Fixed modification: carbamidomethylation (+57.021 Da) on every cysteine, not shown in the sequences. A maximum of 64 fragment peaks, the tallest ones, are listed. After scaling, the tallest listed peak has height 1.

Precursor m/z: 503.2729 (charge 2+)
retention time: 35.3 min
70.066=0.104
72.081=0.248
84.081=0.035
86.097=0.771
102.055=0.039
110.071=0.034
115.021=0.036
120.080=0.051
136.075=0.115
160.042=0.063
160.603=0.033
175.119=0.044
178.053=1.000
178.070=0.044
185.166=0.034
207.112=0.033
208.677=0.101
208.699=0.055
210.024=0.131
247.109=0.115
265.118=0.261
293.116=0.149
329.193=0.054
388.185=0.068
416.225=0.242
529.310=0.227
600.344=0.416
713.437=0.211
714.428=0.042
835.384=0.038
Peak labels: y1 = 175.12 | y3 = 329.19 | y4 = 416.23 | y5 = 529.31 | y6 = 600.34 | y7 = 713.44 | b2 = 293.12 | b3-H2O = 388.19 | a1 = 102.06 | a2 = 265.12 | Imm-P = 70.07 | Imm-L/I = 86.10 | Imm-Y = 136.08
Likeliest peptide: EYIALSGPR (0.99)
Modifications: none
Calculated mass: 1004.5291 Da
Mass error: +2.1 ppm
Matched intensity: 56%
Backbone bonds with an ion: 6 of 8
Protein match: Phosphomethylpyrimidine kinase (RAM_44000, A0A9R0P6R9)
Location: 194-202
Observed mass: 1004.531 Da
Order taken from the database: E1-Y2, G7-P8

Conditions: Species sampled: Amycolatopsis mediterranei S699. The sample: material: cells. The protease used was trypsin. Acquisition instrument: Q Exactive.